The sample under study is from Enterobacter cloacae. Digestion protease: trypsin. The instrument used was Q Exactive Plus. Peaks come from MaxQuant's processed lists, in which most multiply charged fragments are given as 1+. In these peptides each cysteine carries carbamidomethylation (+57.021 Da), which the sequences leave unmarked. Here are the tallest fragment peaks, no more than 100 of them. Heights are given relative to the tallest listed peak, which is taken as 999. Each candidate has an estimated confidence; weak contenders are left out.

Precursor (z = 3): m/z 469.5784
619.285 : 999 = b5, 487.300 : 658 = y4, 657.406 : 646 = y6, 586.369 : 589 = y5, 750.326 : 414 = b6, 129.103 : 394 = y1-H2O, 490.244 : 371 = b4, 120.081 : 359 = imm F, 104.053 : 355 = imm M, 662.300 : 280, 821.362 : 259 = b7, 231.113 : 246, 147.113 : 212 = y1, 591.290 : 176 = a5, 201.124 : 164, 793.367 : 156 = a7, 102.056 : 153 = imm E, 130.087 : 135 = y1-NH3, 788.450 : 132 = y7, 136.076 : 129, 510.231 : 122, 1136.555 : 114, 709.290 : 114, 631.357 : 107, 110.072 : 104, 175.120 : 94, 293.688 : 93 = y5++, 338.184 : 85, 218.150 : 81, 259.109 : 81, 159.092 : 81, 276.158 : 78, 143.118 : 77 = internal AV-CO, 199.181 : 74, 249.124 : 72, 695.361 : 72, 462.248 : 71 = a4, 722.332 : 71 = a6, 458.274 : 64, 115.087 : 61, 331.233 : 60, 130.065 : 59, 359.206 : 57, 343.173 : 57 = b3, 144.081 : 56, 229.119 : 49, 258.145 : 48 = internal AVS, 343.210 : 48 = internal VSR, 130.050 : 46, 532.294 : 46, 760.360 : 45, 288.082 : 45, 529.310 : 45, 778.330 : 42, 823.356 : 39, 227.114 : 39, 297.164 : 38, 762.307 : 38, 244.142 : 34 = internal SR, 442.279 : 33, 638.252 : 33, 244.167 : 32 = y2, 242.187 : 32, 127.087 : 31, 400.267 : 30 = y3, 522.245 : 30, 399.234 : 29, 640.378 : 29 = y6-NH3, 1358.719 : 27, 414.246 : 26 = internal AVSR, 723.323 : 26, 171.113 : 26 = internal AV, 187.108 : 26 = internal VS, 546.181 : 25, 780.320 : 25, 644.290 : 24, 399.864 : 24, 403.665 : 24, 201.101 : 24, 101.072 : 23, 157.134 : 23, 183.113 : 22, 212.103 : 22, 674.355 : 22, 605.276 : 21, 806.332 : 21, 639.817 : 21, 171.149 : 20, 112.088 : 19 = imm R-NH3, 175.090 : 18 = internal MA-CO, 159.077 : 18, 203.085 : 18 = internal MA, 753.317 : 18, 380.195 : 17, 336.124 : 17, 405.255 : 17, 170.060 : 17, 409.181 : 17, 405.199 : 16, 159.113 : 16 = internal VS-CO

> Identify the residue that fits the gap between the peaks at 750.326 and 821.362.
The two peaks differ by 71.036; this matches alanine (A), residue mass 71.037.

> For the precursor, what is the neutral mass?
Computed: 1405.713 Da. Method: (m/z − 1.00728) × 3.

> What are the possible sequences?
REGFEMAVSRPK, probability 99%

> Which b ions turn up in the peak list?
b3, b4, b5, b6 and b7.

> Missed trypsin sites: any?
After R1; 1 in total.